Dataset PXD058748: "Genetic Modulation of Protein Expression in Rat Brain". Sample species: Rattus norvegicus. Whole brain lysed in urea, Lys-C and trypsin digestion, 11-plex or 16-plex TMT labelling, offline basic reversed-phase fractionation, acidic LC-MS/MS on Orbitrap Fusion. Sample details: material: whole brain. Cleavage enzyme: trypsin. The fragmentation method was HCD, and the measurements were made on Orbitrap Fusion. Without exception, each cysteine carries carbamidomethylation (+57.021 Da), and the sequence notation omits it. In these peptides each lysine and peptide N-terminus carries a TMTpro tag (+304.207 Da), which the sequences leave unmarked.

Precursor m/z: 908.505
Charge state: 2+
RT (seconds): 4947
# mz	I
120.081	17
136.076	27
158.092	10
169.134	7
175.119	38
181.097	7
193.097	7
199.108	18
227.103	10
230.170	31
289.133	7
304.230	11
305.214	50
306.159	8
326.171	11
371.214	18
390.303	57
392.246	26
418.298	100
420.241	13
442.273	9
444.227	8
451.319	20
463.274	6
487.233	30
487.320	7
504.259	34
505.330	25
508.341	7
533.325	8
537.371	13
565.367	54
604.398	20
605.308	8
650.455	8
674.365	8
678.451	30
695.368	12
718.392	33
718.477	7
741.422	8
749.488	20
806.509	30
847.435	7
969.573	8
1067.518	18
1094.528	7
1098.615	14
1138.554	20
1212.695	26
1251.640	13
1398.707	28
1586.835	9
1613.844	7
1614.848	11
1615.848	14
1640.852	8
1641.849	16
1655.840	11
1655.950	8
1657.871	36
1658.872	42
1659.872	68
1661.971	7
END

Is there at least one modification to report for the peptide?
No modifications to list.

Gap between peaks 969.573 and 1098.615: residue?
Gap 129.042: glutamate (E), residue mass 129.043.

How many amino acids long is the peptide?
It has 13 residues.

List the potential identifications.
LFLAGYELTPTMR [0.99]

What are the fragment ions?
m/z 120.081: immonium F
m/z 136.076: immonium Y
m/z 158.092: y1-NH3
m/z 175.119: y1
m/z 181.097: int(TP-H2O)
m/z 199.108: int(TP)
m/z 289.133: y2-NH3
m/z 305.214: cleaved tag
m/z 306.159: y2
m/z 390.303: a1
m/z 418.298: b1
m/z 487.233: y4-NH3
m/z 504.259: y4
m/z 537.371: a2
m/z 565.367: b2
m/z 605.308: y5
m/z 650.455: a3
m/z 678.451: b3
m/z 718.392: y6
m/z 749.488: b4
m/z 806.509: b5
m/z 847.435: y7
m/z 969.573: b6
m/z 1067.518: y9
m/z 1098.615: b7
m/z 1138.554: y10
m/z 1251.640: y11
m/z 1398.707: y12

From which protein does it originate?
Similar to Vacuolar protein sorting 26 homolog (VPS26 protein homolog), isoform CRA_a (Vps26b, M0R4K2), residues 248 to 260.